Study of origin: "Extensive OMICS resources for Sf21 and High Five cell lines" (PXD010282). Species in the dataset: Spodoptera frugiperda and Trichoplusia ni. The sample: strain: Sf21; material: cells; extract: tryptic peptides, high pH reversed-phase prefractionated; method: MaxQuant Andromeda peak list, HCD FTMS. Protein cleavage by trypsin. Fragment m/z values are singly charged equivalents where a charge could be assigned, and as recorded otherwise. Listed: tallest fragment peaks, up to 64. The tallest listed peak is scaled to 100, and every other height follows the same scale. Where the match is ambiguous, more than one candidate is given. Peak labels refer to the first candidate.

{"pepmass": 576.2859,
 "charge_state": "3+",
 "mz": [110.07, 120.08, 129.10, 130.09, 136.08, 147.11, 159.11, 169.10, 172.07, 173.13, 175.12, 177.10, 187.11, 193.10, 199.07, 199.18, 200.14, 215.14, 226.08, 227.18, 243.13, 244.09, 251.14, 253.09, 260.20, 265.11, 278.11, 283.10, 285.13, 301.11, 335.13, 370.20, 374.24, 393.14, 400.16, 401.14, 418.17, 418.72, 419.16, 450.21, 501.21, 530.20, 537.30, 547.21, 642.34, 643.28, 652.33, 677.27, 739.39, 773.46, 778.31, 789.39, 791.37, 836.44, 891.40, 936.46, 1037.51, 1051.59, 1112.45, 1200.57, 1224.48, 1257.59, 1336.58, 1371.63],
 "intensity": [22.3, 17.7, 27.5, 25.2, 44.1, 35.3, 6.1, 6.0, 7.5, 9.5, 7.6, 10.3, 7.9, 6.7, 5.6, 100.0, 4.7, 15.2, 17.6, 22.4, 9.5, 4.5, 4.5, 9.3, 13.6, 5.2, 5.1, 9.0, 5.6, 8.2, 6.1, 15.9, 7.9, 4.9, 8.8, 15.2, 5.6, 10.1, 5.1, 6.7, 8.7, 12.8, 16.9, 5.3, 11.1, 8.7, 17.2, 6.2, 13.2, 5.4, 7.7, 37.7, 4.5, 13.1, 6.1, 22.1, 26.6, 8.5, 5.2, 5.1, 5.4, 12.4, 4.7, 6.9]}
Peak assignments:
* 147.11 = y1
* 260.20 = y2
* 374.24 = y3
* 537.30 = y4
* 652.33 = y5
* 789.39 = y6
* 936.46 = y7
* 1037.51 = y8
* 1200.57 = y9
* 1257.59 = y10
* 1371.63 = y11
* 227.18 = b2
* 129.10 = y1-H2O
* 130.09 = y1-NH3
* 1336.58 = b11-NH3
* 199.18 = a2
* 172.07 = int(NG)
* 215.14 = int(LE-CO)
* 226.08 = int(EN-H2O)
* 243.13 = int(LE)
* 244.09 = int(EN)
* 253.09 = int(HD)
* 278.11 = int(YN)
* 283.10 = int(ENG-H2O)
* 285.13 = int(FH)
* 301.11 = int(ENG)
* 335.13 = int(NGY)
* 393.14 = int(DYN)
* 400.16 = int(FHD)
* 501.21 = int(TFHD)
* 530.20 = int(HDYN)
* 110.07 = Imm-H
* 120.08 = Imm-F
* 136.08 = Imm-Y
Putative peptide: LLENGYTFHDYNIK
Est. probability: 99%
Next best: n/a
PTMs: none
Elemental formula: C80H115N19O24
Mass error: -0.2 ppm
Cleavages seen: 12 of 13
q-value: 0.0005